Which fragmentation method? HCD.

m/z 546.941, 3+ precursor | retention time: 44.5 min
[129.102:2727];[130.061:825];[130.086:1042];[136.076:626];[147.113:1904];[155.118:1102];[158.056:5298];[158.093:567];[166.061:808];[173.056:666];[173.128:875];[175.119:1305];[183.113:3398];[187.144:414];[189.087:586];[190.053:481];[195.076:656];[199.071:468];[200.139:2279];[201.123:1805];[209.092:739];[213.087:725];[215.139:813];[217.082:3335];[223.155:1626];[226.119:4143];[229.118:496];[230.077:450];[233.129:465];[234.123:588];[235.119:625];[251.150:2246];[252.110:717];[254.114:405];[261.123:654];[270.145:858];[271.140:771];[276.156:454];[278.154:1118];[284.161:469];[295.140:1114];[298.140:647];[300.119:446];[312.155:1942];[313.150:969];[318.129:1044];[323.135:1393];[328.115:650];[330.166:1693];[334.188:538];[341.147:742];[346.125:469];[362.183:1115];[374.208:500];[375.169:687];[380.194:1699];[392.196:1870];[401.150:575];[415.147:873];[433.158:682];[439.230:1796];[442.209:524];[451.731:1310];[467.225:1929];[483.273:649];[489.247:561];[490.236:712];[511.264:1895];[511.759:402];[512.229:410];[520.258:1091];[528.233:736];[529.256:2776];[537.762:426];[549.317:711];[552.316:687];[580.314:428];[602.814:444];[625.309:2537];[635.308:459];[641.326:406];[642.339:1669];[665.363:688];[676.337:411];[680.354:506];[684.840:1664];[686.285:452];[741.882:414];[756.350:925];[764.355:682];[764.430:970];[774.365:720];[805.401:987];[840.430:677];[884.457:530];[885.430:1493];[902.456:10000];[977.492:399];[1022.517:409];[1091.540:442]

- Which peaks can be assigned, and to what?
  902.456 y7 | 158.056 b1 | 529.256 y4 | 129.102 y1-H2O | 625.309 y5-NH3 | 312.155 internal-LSE-H2O | 467.225 internal-SELH | 147.113 y1 | 511.264 internal-LHPY | 392.196 y3 | 380.194 internal-ELH | 330.166 internal-LSE | 642.339 y5 | 684.840 y11²⁺ | 885.430 y7-NH3 | 451.731 y7²⁺ | 278.154 y2 | 362.183 internal-ELH-H2O | 520.258 y8²⁺ | 130.086 y1-NH3 | 805.401 y6 | 756.350 internal-PYLHNM | 130.061 a1 | 271.140 b2 | 341.147 b3-NH3 | 490.236 b8-H2O²⁺ | 375.169 y3-NH3 | 261.123 y2-NH3 | 136.076 immonium Y | 374.208 internal-PYL | 512.229 y4-NH3 | 641.326 y10²⁺ | 254.114 b2-NH3

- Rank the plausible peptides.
  (carb)-NLSELHPYLHNMK
Certainty: 0.99

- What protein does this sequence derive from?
  Receptor-type tyrosine-protein phosphatase C (PTPRC, P08575), residues 921 to 933.